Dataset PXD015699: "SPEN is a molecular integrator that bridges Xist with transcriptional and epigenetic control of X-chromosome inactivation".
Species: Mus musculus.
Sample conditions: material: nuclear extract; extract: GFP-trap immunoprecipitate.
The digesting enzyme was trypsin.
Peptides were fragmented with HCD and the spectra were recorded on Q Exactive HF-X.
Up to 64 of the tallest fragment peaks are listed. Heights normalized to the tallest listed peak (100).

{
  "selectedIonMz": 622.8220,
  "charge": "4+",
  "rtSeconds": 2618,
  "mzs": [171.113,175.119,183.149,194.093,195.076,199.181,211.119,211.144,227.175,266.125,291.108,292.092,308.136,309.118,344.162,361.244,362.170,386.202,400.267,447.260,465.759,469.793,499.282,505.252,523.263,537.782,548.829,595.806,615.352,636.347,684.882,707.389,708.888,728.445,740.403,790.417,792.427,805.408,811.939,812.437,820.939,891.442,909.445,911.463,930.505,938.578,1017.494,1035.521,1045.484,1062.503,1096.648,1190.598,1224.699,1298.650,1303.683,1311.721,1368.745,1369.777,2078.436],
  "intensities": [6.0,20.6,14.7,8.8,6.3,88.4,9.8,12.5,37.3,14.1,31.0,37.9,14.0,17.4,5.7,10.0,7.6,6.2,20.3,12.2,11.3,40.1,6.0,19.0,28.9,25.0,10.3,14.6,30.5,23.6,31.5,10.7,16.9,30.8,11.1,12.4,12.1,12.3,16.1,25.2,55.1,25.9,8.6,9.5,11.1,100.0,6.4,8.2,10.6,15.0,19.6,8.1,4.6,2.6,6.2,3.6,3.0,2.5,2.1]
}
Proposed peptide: HQLGSLADSYILKQETQEGKDK
ID confidence: 0.99
Formula: C107H174N30O38
Calculated mass: 2487.2605 Da
Precursor mass error: -0.7 ppm
Matched intensity: 24%
Bonds covered: 11 of 21
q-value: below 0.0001
From protein: AT-rich interactive domain-containing protein 5B (Arid5b, Q8BM75)
Taxon: Mus musculus
Neutral mass: 2487.259 Da
Residues whose order the peaks leave open: H1-Q2, L3-S5, D8-S9, Q14-E15, T16-E18, G19-K22
Peak annotations: {"b2": 266.125, "y6-NH3++": 344.162, "int. KQE": 386.202, "y4": 447.260, "b5-H2O": 505.252, "b5": 523.263, "y10++": 595.806, "b6": 636.347, "b7": 707.389, "y12++": 708.888, "y13++": 790.417, "y7": 805.408, "y15++": 891.442, "b9": 909.445, "y9-NH3": 1045.484, "y9": 1062.503, "y10": 1190.598, "b12": 1298.650, "y11": 1303.683}